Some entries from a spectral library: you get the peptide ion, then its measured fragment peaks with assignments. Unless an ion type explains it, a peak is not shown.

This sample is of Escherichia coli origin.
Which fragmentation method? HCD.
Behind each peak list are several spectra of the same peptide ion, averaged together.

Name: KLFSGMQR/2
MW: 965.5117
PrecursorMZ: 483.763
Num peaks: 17
84.045 9 imm(Q-NH3)
84.081 87 imm(K-NH3)
86.097 100 imm(L/I)
101.072 10 imm(Q)
101.108 12 a_1
104.053 3 imm(M)
120.081 31 imm(F)
158.092 4 y_1-NH3
175.119 22 y_1
224.176 5 b_2-H2O
225.159 4 b_2-NH3
242.186 6 b_2
475.252 8 precursor-NH3++
491.240 6 y_4
578.271 21 y_5
725.340 68 y_6
838.424 34 y_7
Conf.: 0.99

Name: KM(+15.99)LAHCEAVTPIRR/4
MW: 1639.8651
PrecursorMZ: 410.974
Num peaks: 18
110.072 100 imm(H)
112.087 9 imm(R-NH3)
175.119 27 y_1
195.114 4 b_3++
259.112 2 b_2-NH3
271.183 9 y_4++
290.650 4 b_5-NH3++
304.097 7 internal-CEA
321.706 3 y_5++
394.546 9 y_10+++
406.759 11 y_7++
460.260 3 b_4
522.786 23 y_9++
524.331 14 y_4-NH3
541.357 9 y_4
591.315 11 y_10++
625.378 8 y_5-NH3
626.833 4 y_11++
Conf.: 0.99

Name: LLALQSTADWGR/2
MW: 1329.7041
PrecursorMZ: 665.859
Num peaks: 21
101.071 21 imm(Q)
112.088 6 imm(R-NH3)
158.092 7 y_1-NH3
159.092 7 imm(W)
175.119 34 y_1
199.181 83 a_2
227.176 100 b_2
232.141 23 y_2
242.150 14 internal-LQ
298.213 67 b_3
313.188 10 internal-ALQ
418.220 62 y_3
533.244 9 y_4
604.283 11 y_5
705.333 16 y_6
792.364 60 y_7
902.411 8 y_8-H2O
903.397 20 y_8-NH3
920.421 39 y_8
1033.506 22 y_9
1104.544 32 y_10
Conf.: 0.99